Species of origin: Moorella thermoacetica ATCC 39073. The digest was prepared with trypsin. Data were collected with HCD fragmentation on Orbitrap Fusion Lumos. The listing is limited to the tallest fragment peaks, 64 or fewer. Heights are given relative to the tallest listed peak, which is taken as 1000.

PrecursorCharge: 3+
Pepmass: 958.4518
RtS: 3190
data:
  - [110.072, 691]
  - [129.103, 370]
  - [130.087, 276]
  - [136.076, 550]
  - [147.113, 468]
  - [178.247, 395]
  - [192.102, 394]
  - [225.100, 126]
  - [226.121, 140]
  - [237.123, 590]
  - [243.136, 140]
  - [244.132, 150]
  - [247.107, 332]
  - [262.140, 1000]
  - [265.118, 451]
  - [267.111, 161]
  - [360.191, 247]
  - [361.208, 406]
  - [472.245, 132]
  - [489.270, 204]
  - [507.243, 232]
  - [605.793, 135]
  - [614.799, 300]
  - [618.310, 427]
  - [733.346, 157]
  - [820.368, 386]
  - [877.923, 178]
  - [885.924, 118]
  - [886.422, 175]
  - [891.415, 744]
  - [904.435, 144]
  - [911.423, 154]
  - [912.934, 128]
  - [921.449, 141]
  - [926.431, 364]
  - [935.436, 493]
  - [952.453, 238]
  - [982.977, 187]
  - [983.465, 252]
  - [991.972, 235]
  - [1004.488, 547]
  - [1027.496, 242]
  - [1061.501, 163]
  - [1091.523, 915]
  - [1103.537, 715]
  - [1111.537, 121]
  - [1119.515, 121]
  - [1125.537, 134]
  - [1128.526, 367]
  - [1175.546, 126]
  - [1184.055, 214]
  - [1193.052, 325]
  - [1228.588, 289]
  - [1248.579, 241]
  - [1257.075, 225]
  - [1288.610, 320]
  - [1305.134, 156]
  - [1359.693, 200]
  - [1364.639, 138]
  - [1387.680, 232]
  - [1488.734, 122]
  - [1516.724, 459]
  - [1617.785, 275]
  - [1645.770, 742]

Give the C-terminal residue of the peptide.
That is lysine (K).

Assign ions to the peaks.
110.072 imm H
129.103 y1-H2O+
130.087 y1-NH3+
136.076 imm Y
147.113 y1+
225.100 internal HS
237.123 a2+
243.136 internal LE
244.132 y2-H2O+
247.107 b2-H2O+
262.140 y2+
265.118 b2+
267.111 internal EH
360.191 b3-H2O+
361.208 y3+
472.245 y4-NH3+
489.270 y4+
507.243 b4+
605.793 y11-H2O++
614.799 y11++
618.310 y5+
733.346 y6+
820.368 y7+
891.415 y8+
926.431 b16-H2O++
935.436 b16++
952.453 precursor-H2O+++
982.977 b17-H2O++
983.465 b17-NH3++
991.972 b17++
1004.488 y9+
1027.496 b18++
1061.501 y19-NH3++
1091.523 y10+
1103.537 b9+
1119.515 b20-H2O++
1128.526 b20++
1175.546 y21-NH3++
1184.055 y21++
1193.052 b21++
1228.588 y11+
1248.579 y22++
1257.075 b22++
1288.610 b11+
1305.134 y23++
1359.693 a12+
1387.680 b12+
1488.734 a13+
1516.724 b13+
1617.785 a14+
1645.770 b14+

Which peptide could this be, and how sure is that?
YTLEVERPDGQVEEHSLASDEQVDK
ID confidence: 99%

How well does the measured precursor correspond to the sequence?
Expected m/z 958.4527; deviation -0.9 ppm.

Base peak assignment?
It is y2+ at m/z 262.140: the last 2 residues (DK), charge 1+.

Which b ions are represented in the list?
b2, b4, b9, b11, b12, b13, b14, b16, b17, b18, b20, b21 and b22.

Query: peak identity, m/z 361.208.
The signal at m/z 361.208 corresponds to y3+, namely the last 3 residues (VDK), charge 1+.